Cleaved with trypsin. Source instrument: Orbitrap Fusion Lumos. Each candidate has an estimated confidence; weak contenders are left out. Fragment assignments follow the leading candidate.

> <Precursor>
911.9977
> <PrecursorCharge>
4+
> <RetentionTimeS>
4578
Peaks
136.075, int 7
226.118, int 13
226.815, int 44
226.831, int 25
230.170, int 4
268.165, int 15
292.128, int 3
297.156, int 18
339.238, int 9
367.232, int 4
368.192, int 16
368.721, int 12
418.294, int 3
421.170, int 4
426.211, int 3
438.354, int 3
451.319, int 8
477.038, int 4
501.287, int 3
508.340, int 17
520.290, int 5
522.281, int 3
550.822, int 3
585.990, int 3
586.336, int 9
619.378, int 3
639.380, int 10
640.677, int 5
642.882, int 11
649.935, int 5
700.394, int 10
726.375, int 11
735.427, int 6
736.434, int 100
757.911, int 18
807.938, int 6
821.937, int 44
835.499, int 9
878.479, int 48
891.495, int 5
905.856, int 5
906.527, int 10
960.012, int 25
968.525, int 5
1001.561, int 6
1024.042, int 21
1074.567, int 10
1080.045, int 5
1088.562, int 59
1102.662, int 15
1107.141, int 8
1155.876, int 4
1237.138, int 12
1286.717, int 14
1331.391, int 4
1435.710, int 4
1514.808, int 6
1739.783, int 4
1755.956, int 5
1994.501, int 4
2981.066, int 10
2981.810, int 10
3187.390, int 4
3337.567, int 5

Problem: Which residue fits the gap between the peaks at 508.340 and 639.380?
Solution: For a gap of 131.040, the match is methionine (M), with residue mass 131.040.

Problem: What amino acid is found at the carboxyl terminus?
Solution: K, that is, lysine.

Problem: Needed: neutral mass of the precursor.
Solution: 3643.962 Da, found by subtracting 1.00728 from the m/z and multiplying the difference by 4.

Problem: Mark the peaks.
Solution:
y(1): 451.319
y(2): 508.340
y(3): 639.380
y(4): 736.434
y(4)^2: 368.721
y(5): 835.499
y(8): 1102.662
y(12)^2: 735.427
b(1): 418.294
b(7): 1001.561
b(7)^2: 501.287
b(8)^2: 550.822
b(9)^2: 586.336
b(10)^2: 642.882
b(11)^2: 700.394
b(12): 1514.808
b(12)^2: 757.911
b(13)^2: 821.937
b(14): 1755.956
b(14)^2: 878.479
b(15)^2: 960.012
b(16)^2: 1024.042
b(17)^2: 1088.562
b(17)-NH3^2: 1080.045
PQ internal: 226.118
APV internal: 268.165
YQ internal: 292.128
PQA internal: 297.156
PVAV internal: 367.232
PQAA internal: 368.192
YQE internal: 421.170
imm Y: 136.075

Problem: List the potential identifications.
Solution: [+304.2071]-LARPGSDVALDDQLYQEPQAAPVAVPMGK[+304.2071] - 0.99

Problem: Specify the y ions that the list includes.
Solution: y1, y2, y3, y4, y5, y8 and y12.

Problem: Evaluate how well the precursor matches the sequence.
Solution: Calculated m/z: 911.9955; error: +2.4 ppm.